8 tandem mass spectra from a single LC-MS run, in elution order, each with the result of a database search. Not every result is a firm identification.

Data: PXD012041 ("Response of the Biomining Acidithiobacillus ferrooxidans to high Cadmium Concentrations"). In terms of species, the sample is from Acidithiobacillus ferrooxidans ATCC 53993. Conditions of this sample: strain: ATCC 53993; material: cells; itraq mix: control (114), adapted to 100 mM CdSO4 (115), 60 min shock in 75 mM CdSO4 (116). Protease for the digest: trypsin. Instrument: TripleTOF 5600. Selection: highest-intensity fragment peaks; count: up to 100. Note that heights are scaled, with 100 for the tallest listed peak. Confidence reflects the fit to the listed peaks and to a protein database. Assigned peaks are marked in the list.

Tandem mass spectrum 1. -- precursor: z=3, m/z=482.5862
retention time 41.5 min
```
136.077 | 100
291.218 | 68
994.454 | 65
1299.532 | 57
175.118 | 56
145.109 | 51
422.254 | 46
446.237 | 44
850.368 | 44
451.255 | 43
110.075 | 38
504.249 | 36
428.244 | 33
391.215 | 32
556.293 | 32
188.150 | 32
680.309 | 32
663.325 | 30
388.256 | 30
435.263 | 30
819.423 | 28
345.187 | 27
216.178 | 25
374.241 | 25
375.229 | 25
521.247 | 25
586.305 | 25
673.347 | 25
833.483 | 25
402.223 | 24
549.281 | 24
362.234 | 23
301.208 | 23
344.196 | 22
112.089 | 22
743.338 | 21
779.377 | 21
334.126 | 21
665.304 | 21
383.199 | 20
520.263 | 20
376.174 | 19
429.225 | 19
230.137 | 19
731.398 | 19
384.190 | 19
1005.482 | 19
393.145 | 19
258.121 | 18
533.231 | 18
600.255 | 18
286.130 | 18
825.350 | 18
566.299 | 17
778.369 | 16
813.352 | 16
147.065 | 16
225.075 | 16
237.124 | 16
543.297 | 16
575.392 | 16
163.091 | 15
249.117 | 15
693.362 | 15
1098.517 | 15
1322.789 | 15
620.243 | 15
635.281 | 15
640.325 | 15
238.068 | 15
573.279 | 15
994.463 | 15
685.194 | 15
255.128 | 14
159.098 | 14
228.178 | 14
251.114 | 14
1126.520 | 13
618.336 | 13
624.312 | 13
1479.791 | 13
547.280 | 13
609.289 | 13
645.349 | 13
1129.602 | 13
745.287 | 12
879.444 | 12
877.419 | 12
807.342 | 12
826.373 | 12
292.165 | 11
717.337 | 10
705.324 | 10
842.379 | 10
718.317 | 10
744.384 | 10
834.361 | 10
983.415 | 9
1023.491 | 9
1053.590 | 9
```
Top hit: none found
Neutral mass: 1444.737 Da

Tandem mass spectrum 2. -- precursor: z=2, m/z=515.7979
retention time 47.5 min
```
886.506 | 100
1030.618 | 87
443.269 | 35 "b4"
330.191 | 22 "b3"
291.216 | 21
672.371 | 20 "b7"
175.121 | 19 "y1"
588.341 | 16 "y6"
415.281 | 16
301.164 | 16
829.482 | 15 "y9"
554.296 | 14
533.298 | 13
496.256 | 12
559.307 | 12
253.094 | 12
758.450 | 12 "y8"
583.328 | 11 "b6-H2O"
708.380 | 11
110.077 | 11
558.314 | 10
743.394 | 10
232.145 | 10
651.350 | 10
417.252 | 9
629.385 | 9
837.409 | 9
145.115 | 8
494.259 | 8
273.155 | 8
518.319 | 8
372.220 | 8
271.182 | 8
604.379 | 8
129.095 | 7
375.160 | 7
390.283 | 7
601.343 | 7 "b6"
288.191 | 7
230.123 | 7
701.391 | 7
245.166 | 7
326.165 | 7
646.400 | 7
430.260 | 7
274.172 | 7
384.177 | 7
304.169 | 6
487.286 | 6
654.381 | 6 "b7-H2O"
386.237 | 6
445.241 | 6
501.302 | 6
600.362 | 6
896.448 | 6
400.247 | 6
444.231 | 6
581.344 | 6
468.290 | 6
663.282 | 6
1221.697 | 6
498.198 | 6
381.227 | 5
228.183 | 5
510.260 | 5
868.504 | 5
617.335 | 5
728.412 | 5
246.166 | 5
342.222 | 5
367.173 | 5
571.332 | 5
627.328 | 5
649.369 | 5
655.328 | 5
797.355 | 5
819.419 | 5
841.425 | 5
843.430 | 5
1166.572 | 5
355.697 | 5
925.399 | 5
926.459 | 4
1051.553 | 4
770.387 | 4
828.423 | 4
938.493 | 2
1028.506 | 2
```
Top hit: (+144.10)-GAGLASAAIR
Confidence: 0.85
Runners-up: other [0.15]
Mass error: -23.3 ppm
Organism: Acidithiobacillus ferrooxidans
Neutral mass: 1029.581 Da
Order not shown by the fragments: A5-S6, A8-I9
Apparently also in the isolation window: (+144.10)-VHDLTEGPHIER (3+), giving y5 651.35, y6 708.38, b7 896.45, y9 1051.55, y10 1166.57

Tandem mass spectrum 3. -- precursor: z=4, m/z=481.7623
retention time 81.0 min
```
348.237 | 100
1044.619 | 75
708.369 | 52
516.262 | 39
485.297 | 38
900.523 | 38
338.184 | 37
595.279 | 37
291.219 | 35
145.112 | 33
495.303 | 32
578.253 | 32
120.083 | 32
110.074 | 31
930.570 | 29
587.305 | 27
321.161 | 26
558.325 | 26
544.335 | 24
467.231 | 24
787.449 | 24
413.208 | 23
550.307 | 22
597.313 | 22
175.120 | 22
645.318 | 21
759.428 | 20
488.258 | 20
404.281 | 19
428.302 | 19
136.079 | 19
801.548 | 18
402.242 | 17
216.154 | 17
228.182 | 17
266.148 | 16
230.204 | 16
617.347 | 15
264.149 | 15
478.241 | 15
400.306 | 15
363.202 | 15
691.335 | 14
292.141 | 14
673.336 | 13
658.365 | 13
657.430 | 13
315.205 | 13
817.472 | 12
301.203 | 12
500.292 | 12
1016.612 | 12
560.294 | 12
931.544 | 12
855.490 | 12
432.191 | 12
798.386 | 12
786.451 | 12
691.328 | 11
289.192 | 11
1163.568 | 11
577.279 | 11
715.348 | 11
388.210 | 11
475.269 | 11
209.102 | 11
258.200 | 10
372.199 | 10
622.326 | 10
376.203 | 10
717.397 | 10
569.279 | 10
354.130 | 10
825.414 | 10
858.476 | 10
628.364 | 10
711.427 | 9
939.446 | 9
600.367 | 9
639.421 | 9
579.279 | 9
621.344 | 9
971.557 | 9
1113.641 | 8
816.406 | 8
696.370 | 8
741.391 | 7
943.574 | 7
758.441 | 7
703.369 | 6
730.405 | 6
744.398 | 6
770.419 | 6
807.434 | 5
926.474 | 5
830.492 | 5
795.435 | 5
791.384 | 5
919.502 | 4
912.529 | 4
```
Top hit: none found
Neutral mass: 1923.020 Da

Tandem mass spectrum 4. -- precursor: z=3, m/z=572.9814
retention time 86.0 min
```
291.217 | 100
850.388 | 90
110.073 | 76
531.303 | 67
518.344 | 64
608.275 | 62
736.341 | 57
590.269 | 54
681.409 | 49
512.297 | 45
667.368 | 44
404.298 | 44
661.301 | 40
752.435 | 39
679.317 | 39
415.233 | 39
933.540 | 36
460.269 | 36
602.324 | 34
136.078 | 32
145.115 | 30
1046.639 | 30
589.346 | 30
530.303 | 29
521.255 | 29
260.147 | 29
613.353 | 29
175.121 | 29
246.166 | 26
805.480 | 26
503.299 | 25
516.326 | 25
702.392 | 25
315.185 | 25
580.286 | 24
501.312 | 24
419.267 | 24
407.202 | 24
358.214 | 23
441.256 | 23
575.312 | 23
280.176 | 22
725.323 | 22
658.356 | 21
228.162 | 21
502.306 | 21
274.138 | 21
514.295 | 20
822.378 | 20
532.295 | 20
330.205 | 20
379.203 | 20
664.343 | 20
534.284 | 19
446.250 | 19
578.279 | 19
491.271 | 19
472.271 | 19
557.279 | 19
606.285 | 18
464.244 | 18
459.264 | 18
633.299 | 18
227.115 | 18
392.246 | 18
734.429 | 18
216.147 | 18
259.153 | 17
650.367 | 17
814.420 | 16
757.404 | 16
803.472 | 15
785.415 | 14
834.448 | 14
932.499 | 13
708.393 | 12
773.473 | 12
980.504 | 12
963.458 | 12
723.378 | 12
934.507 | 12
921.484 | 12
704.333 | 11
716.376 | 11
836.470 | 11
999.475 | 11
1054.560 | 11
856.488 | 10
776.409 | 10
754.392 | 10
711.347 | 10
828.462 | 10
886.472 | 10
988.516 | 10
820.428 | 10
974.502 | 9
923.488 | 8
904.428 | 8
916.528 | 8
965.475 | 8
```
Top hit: unassigned
Neutral mass: 1715.922 Da

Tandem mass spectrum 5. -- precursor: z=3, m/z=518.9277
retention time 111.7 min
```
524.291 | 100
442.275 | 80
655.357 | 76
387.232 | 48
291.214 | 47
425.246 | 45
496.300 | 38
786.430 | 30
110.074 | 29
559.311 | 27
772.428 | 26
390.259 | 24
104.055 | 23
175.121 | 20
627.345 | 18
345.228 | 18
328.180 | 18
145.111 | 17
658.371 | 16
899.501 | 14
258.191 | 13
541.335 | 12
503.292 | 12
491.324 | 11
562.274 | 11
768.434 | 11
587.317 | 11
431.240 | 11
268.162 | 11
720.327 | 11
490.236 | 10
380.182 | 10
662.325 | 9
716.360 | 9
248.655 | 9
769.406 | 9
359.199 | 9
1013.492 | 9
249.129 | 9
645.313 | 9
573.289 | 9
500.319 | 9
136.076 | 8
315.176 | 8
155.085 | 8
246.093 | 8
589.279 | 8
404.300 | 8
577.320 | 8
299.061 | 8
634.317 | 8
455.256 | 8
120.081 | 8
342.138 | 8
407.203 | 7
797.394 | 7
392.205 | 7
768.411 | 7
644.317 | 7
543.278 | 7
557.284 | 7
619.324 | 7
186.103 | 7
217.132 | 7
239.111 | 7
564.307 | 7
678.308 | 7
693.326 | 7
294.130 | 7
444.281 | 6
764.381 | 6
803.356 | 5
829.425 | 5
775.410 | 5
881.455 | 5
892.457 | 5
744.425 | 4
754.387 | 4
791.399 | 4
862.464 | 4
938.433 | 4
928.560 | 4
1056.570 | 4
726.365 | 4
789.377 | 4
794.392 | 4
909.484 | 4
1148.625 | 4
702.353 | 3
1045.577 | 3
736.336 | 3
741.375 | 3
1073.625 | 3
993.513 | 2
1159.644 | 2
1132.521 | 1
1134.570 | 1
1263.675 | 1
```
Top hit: not identified
Neutral mass: 1553.761 Da

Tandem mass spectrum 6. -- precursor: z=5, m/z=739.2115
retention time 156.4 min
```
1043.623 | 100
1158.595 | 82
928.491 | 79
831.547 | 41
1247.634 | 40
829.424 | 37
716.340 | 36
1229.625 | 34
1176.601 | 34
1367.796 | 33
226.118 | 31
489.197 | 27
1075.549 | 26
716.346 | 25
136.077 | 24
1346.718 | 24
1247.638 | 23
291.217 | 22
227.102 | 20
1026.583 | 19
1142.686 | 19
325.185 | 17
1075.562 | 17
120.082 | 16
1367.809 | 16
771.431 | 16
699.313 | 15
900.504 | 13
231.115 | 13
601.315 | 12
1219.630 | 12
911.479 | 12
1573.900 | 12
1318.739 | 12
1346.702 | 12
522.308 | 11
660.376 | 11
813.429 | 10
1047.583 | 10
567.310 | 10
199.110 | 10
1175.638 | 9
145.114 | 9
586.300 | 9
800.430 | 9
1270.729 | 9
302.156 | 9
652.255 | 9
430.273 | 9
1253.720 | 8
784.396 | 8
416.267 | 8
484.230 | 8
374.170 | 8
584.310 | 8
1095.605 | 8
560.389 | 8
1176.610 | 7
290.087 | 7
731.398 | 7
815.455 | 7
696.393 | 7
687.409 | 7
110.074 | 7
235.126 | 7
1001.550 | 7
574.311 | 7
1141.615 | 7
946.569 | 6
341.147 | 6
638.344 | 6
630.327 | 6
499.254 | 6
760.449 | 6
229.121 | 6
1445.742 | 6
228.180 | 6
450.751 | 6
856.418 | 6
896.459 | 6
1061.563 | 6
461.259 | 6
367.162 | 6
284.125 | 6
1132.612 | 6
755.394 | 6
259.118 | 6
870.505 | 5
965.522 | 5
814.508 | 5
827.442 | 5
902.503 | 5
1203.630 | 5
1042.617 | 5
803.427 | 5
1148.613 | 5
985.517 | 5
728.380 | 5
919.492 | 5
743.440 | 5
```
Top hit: no peptide assigned
Neutral mass: 3691.021 Da

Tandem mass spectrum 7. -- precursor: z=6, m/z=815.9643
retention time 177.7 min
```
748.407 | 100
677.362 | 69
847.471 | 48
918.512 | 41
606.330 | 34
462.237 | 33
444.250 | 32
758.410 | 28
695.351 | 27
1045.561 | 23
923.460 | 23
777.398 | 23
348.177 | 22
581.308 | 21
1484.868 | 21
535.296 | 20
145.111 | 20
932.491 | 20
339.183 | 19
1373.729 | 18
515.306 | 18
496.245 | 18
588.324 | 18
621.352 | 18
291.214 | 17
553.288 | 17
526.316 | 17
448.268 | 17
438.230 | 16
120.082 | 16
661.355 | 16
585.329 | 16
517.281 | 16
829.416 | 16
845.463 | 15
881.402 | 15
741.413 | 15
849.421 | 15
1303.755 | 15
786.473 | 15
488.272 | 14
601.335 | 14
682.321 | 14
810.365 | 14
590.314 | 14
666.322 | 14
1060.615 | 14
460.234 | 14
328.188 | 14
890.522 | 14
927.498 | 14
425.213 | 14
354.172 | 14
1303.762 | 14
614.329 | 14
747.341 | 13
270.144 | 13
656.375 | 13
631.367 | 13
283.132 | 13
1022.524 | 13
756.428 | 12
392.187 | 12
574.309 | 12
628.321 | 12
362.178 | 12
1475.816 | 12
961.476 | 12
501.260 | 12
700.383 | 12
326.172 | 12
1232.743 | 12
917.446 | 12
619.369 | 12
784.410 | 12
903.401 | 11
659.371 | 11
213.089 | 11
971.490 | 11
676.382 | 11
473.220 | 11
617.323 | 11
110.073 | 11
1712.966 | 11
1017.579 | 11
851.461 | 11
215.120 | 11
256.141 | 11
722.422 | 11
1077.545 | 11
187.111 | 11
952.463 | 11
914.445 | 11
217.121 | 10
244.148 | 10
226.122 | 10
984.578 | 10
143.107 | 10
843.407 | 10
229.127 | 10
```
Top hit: none found
Neutral mass: 4889.742 Da

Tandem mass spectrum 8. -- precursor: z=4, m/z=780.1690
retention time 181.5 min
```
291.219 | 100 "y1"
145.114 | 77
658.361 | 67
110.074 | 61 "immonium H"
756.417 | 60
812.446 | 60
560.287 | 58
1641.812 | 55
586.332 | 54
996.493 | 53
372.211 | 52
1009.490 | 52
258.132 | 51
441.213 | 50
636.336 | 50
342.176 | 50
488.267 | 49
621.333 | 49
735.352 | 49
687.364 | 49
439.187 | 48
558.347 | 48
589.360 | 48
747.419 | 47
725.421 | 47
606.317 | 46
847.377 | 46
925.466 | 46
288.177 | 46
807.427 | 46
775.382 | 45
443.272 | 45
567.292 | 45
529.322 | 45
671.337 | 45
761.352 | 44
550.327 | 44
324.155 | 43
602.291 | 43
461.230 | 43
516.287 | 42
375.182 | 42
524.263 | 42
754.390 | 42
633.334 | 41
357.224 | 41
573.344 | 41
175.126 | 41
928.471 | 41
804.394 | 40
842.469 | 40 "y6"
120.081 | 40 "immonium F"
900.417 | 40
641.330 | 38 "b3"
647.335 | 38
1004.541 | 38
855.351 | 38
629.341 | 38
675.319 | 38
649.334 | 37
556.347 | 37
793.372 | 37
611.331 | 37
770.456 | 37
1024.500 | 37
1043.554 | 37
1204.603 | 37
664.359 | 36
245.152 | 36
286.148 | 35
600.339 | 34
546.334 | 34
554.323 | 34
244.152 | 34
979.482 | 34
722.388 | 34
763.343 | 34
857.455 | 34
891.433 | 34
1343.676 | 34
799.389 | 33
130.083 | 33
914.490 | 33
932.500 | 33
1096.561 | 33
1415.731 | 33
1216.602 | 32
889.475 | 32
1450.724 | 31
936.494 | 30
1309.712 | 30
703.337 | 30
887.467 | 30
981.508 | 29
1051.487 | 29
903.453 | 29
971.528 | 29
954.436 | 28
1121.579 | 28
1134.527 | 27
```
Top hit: (+144.10)-FWYDIYRVHGQLPGASQLMVGYTK(+144.10)
Confidence: 0.30
Runners-up: other [0.70]
Neutral mass: 3116.647 Da